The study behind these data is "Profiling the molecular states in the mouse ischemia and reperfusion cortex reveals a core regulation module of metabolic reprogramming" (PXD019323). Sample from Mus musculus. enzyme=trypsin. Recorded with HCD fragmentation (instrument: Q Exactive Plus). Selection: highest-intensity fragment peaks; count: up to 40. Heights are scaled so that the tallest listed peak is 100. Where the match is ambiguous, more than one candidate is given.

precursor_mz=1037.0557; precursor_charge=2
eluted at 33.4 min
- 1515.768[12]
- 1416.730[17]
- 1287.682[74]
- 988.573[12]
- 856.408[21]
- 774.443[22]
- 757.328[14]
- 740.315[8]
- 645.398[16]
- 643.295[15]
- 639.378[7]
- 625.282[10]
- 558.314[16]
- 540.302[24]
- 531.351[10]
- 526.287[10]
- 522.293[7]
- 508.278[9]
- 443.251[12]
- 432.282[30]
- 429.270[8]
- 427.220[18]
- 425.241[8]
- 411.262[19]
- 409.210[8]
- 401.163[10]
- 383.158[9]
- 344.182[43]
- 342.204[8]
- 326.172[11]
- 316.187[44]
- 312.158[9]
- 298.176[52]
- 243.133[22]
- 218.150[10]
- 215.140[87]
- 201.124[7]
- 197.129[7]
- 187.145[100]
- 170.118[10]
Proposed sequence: TITLEVEPSDTIENVK[hydroxyisobutyryl]AK, strong, 90%
Mods: hydroxyisobutyrylation on K16
Monoisotopic mass: 2072.0889 Da
Error: +3.8 ppm
Bonds covered: 12 of 17
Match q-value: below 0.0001
Order not fixed by the main ion series: T1-I2, P8-D10, T11-I12, A17-K18
Fragment annotation:
ion	m/z
a2	187.145
b2	215.140
y11	1287.682
b3-H2O	298.176
b3	316.187
int(TLE)	344.182
y3	432.282
b5-H2O	540.302
int(LE)	243.133
y6	774.443
b4-H2O	411.262
y12	1416.730
y5	645.398
b5	558.314
int(PSDTIE)	643.295
y8	988.573
int(TLEV)	443.251
int(VEP)	326.172
y2	218.150
y4	531.351
b4	429.270
int(LEV)	342.204
b2-H2O	197.129
b6-H2O	639.378
y2-NH3	201.124